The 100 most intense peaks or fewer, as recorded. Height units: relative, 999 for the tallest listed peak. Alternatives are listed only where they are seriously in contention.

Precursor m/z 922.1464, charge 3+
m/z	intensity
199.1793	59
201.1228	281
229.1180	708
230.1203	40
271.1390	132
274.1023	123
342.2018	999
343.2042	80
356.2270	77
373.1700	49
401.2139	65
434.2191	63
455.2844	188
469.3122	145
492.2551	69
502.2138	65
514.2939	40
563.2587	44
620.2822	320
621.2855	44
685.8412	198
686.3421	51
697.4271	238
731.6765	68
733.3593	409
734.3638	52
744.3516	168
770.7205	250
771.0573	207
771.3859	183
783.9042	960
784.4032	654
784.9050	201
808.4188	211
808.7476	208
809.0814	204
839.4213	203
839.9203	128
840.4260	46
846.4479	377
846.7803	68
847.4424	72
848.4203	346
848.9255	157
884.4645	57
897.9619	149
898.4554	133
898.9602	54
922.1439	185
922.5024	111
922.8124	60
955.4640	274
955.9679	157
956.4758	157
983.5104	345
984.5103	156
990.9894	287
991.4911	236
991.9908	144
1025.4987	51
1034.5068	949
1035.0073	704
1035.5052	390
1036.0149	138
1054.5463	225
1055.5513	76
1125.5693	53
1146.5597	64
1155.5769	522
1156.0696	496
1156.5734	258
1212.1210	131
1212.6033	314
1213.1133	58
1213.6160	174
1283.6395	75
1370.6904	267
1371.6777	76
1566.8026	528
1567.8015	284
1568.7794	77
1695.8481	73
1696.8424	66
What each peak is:
201.1228,a2
229.1180,b2
230.1203,b2 iso1
274.1023,SAD internal
342.2018,b3
343.2042,b3 iso1
356.2270,LK(+114.04) internal
373.1700,SADV internal
401.2139,K(+114.04)SA internal
434.2191,y3
455.2844,b4
469.3122,LLK(+114.04) internal
492.2551,y8++
514.2939,LK(+114.04)SA internal
563.2587,y4
620.2822,y5
621.2855,y5 iso1
685.8412,y13++
686.3421,y13++ iso1
697.4271,b5
733.3593,y6
734.3638,y6 iso1
783.9042,y15++
784.4032,y15++ iso1
784.9050,y15++ iso2
808.4188,y22+++
808.7476,y22+++ iso1
809.0814,y22+++ iso2
839.4213,y16-H2O++
839.9203,y16-H2O++ iso1
840.4260,y16-H2O++ iso2
846.4479,y7
848.4203,y16++
848.9255,y16++ iso1
897.9619,y17++
898.4554,y17++ iso1
898.9602,y17++ iso2
922.1439,precursor+++
955.4640,y18++
955.9679,y18++ iso1
956.4758,y18++ iso2
983.5104,y8
984.5103,y8 iso1
990.9894,y19++
991.4911,y19++ iso1
991.9908,y19++ iso2
1025.4987,y20-H2O++
1034.5068,y20++
1035.0073,y20++ iso1
1035.5052,y20++ iso2
1036.0149,y20++ iso3
1054.5463,y9
1055.5513,y9 iso1
1125.5693,y10
1146.5597,y21-H2O++
1155.5769,y21++
1156.0696,y21++ iso1
1156.5734,y21++ iso2
1212.1210,y22++
1212.6033,y11
1213.6160,y11 iso1
1283.6395,y12
1370.6904,y13
1566.8026,y15
1567.8015,y15 iso1
1695.8481,y16
1696.8424,y16 iso1
Call: DLLLK(+114.04)SADVEPVSASAAHILGEVC(+57.02)R (prob. 0.99)
Modifications: a diglycine remnant of ubiquitin on K5 and carbamidomethylation on C24
Theoretical neutral mass: 2763.4225 Da
Precursor mass error: -1.9 ppm
Cleavages seen: 20 of 24
From protein: Ras GTPase-activating protein 3 (Rasa3, Q60790)
Observed mass: 2763.417 Da

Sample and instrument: organism=Mus musculus. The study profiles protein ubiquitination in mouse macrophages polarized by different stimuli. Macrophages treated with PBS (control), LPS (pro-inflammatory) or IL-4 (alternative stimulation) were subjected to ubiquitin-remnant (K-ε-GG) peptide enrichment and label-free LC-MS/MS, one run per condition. Sample details: material: macrophages; treatment: vehicle (PBS); extract: K-ε-GG ubiquitin remnant peptide enrichment. The sample was digested using trypsin. Instrument used: Q Exactive. Fragmentation used: HCD.